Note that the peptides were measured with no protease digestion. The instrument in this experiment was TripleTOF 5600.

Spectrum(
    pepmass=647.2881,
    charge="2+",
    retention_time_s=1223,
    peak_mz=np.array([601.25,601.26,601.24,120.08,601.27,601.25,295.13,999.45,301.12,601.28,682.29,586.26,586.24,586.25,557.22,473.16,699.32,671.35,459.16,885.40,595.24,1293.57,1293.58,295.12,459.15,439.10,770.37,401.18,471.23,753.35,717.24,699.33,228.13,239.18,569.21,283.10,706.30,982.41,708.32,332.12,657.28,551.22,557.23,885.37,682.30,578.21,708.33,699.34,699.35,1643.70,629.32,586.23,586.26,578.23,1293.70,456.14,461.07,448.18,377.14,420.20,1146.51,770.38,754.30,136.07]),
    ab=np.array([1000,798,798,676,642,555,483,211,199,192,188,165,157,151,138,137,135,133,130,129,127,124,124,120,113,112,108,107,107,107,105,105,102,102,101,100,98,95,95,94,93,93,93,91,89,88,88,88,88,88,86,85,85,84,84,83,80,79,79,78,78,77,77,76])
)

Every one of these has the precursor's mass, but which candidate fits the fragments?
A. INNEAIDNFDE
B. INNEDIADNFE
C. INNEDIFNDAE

The answer is INNEDIADNFE, option B.

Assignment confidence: 0.99
Peak labels: 228.13 (b2), 295.13 (y2), 471.23 (b4), 569.21 (b5-NH3), 578.21 (y5-NH3), 586.25 (b5), 595.24 (y5), 682.30 (b6-NH3), 699.33 (b6), 708.32 (y6), 753.35 (b7-NH3), 770.37 (b7), 885.40 (b8), 982.41 (b9-NH3), 999.45 (b9), 1146.51 (b10), 1293.57 (parent)